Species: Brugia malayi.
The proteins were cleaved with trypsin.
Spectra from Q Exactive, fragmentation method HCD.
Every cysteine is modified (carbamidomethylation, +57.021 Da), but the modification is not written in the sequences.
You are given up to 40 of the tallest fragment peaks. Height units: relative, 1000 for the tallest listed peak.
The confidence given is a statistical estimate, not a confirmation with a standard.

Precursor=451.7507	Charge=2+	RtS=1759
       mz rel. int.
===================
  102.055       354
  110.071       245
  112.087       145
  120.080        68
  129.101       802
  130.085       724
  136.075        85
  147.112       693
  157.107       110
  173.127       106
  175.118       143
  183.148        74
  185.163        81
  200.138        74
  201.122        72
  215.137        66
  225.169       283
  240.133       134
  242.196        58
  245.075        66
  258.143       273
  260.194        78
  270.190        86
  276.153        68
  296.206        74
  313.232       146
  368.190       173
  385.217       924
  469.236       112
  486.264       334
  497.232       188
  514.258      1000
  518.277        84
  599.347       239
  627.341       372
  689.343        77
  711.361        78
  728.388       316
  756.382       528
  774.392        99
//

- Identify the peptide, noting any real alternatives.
  RIDELEK (probable)

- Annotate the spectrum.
  imm E: 102.055
imm R-17: 112.087
y1-18: 129.101
y1-17: 130.085
y1: 147.112
a2: 242.196
int(DE): 245.075
y2-18: 258.143
b2: 270.190
y2: 276.153
b3-17: 368.190
b3: 385.217
a4: 486.264
b4-17: 497.232
b4: 514.258
y4: 518.277
a5: 599.347
b5: 627.341
a6: 728.388
b6: 756.382